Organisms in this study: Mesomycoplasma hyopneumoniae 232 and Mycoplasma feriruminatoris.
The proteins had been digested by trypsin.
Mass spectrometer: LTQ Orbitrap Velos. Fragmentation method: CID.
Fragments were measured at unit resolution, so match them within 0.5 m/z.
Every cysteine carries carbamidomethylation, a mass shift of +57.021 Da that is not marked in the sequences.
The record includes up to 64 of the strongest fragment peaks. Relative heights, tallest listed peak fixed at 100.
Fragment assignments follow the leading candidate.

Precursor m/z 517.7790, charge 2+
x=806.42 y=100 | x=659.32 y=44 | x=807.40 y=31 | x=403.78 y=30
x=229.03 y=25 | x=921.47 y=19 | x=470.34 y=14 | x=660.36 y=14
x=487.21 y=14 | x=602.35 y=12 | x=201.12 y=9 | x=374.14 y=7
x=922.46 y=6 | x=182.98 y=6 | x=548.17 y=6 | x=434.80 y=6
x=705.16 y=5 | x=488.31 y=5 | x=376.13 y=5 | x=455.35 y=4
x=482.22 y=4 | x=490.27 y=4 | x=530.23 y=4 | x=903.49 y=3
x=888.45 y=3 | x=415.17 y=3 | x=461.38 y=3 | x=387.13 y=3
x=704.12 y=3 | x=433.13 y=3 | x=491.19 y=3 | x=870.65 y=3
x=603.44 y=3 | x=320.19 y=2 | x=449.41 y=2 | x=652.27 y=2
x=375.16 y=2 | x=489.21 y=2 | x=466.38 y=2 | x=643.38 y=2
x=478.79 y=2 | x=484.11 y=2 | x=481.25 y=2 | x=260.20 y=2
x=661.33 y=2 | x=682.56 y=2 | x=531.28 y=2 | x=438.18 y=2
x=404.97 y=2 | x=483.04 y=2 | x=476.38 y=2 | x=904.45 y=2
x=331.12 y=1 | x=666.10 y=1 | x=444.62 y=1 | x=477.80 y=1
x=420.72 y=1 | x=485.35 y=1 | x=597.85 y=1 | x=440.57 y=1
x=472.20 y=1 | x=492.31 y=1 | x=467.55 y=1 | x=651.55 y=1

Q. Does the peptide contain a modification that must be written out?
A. No.

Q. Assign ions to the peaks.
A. 374.14 [y3 +NIK]; 487.21 [y4 +I]; 602.35 [y5 +D]; 659.32 [y6 +G]; 806.42 [y7 +F]; 403.78 [y7++]; 921.47 [y8 +D]; 461.38 [y8++]; 229.03 [b2 +ID]; 376.13 [b3 +F]; 433.13 [b4 +G]; 548.17 [b5 +D]; 888.45 [b8 +INI]; 470.34 [y4-NH3]; 903.49 [y8-H2O]; 415.17 [b4-H2O]; 530.23 [b5-H2O]; 643.38 [b6-H2O]; 201.12 [a2]; 375.16 [y3 M+1]; 488.31 [y4 M+1]; 531.28 [b5-H2O M+1]; 603.44 [y5 M+1]; 660.36 [y6 M+1]; 807.40 [y7 M+1]; 922.46 [y8 M+1]

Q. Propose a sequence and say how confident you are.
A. {"IDFGDINIK": 0.99}

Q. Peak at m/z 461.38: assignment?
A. The signal at m/z 461.38 is annotated y8++: the last 8 residues (DFGDINIK), charge 2+.

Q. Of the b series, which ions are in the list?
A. b2, b3, b4, b5 and b8.